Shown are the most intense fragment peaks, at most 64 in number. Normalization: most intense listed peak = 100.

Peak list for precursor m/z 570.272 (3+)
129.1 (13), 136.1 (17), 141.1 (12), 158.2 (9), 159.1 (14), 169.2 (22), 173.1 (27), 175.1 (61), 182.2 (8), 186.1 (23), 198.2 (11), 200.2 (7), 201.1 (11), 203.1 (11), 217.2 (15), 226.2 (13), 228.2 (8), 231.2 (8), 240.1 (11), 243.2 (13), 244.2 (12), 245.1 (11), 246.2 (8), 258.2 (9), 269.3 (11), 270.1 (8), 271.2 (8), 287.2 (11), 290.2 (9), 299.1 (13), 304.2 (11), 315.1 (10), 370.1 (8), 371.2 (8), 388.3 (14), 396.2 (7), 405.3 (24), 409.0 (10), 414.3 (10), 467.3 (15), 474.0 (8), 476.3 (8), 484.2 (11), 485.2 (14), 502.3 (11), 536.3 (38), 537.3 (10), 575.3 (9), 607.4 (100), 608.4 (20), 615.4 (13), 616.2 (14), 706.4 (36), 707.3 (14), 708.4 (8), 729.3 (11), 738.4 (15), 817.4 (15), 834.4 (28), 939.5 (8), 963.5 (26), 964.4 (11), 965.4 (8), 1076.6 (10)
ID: ANTGSAMLEQVAMTER
Confidence: 99%
Formula: C68H117N21O26S2
Monoisotopic mass: 1707.7920 Da
From protein: Synapsin-3 (Syn3, O70441)
Organism: Rattus norvegicus
Observed mass: 1707.794 Da
Fragment matches: 158.2 = a2 or y1-NH3, 175.1 = y1, 186.1 = b2, 203.1 = y3^2, 287.2 = b3, 304.2 = y2, 388.3 = y3-NH3, 405.3 = y3, 485.2 = b6-NH3, 502.3 = b6 or b10^2, 536.3 = y4, 537.3 = y4+i, 607.4 = y5, 608.4 = y5+i, 616.2 = b7-NH3, 706.4 = y6, 707.3 = y6+i, 817.4 = y7-NH3, 834.4 = y7, 963.5 = y8, 964.4 = y8+i, 1076.6 = y9

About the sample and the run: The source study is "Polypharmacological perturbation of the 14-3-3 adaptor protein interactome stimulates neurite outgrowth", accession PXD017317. The sample comes from Rattus norvegicus. Conditions of this sample: material: cortical neuron lysate; time: 7 days in vitro; extract: GST-14-3-3 epsilon pull-down. Peptides were generated by digestion with trypsin. Mass spectrometer: Orbitrap Fusion. Expect fragment mass errors of up to 0.5 m/z.